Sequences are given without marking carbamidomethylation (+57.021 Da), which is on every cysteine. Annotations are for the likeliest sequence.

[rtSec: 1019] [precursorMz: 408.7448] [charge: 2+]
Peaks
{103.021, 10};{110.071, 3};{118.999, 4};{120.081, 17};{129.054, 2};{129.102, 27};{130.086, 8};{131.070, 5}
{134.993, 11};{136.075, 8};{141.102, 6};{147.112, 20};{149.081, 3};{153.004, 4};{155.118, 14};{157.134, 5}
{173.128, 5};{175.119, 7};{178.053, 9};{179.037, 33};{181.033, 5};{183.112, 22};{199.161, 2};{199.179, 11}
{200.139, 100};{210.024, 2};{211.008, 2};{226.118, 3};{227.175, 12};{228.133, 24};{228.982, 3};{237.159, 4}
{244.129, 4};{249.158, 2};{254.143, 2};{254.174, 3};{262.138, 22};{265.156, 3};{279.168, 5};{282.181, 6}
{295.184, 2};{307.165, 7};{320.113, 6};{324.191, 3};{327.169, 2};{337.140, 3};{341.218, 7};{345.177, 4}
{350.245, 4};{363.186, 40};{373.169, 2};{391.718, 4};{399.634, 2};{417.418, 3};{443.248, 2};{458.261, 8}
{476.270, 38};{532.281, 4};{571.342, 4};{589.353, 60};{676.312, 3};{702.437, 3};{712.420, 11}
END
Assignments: {"y1+": 147.112, "y2+": 262.138, "y3+": 363.186, "y4+": 476.270, "y5+": 589.353, "y5++": 295.184, "y6+": 702.437, "b2+": 228.133, "b3+": 341.218, "y1-H2O+": 129.102, "y1-NH3+": 130.086, "y2-H2O+": 244.129, "y3-H2O+": 345.177, "y4-H2O+": 458.261, "y5-H2O+": 571.342, "b3-NH3+": 324.191, "a2+": 200.139, "internal LL-CO": 199.179, "internal LL": 227.175, "internal LLTD": 443.248}
Possible peptides:
1. NLLLTDK, 0.99
Mods: none
Elemental formula: C36H65N9O12
Monoisotopic mass: 815.4753 Da
Error: -0.3 ppm
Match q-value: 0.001
Protein match: Testis-specific serine kinase substrate (Tsks, O54887)
Organism: Mus musculus

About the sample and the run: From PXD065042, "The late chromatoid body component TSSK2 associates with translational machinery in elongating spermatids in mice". Origin (species): Mus musculus. The sample: strain: C57BL/6; material: testis lysate; treatment: anti-TSSK2 immunoprecipitation; extract: co-immunoprecipitation on Protein G beads. The digesting enzyme was trypsin. Tandem mass spectra were obtained on Q Exactive HF by means of HCD fragmentation.